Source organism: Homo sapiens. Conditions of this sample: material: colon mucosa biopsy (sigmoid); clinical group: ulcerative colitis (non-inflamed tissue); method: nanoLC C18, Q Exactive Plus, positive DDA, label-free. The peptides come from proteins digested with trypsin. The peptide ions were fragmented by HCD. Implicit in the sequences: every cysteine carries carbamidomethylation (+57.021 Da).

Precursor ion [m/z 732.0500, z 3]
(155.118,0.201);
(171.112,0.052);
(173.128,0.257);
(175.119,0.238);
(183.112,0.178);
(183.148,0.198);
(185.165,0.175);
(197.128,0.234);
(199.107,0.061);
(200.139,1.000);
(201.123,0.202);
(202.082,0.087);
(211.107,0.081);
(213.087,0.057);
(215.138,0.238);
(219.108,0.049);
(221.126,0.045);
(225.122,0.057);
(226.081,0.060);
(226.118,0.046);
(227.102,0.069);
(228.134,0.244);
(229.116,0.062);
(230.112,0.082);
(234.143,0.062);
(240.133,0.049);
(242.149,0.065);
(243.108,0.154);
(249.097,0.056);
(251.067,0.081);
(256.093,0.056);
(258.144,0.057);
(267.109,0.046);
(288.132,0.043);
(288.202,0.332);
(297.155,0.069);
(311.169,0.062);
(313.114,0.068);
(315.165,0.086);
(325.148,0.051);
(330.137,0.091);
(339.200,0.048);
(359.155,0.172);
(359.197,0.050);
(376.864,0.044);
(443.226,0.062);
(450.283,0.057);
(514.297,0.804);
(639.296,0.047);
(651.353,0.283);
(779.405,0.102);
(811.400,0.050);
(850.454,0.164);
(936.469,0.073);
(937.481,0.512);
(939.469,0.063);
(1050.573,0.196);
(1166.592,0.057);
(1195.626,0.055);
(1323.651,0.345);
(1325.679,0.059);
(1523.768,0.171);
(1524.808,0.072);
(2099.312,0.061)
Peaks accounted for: 175.119 y1, 288.202 y2, 514.297 y4, 651.353 y5, 779.405 y6, 850.454 y7, 937.481 y8, 1050.573 y9, 1323.651 y12, 1523.768 y14, 228.134 b2, 315.165 b3, 211.107 b2-17, 297.155 b3-18, 1325.679 b13-18, 200.139 a2, 171.112 int. IG, 173.128 int. IS-28, 183.112 int. IS-18, 199.107 int. PE-28, 201.123 int. IS, 202.082 int. SN, 227.102 int. PE, 229.116 int. DI, 240.133 int. SIG-18, 242.149 int. QL, 243.108 int. NQ, 258.144 int. SIG, 330.137 int. SNQ, 443.226 int. ISNQ
Peptide candidates: {"NISNQLSIGTDISAQHPELR at M+1": "high"}
Mods: none | Formula: C92H153N29O33 | Intensity explained: 69%